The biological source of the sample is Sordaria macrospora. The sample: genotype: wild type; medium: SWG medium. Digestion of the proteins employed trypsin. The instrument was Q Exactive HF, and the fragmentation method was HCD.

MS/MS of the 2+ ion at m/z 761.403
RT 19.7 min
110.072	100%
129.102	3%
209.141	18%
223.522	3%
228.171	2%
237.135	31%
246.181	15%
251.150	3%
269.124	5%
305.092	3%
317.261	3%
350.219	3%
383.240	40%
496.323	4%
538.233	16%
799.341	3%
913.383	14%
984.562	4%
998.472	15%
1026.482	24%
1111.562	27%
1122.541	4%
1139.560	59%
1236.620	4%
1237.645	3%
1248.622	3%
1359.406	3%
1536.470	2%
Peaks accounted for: 246.181 (y2); 383.240 (y3); 496.323 (y4); 984.562 (y9); 538.233 (b4); 799.341 (b7); 913.383 (b8); 1026.482 (b9); 1139.560 (b10); 129.102 (y1-H2O); 228.171 (y2-H2O); 269.124 (b2-NH3); 1122.541 (b10-NH3); 1111.562 (a10); 209.141 (HV-CO internal); 237.135 (HV internal); 251.150 (IH internal); 350.219 (IHV internal); 110.072 (imm. H)
Best candidate: ERHDGGFNIIHVK - 0.99
Intensity explained: 91%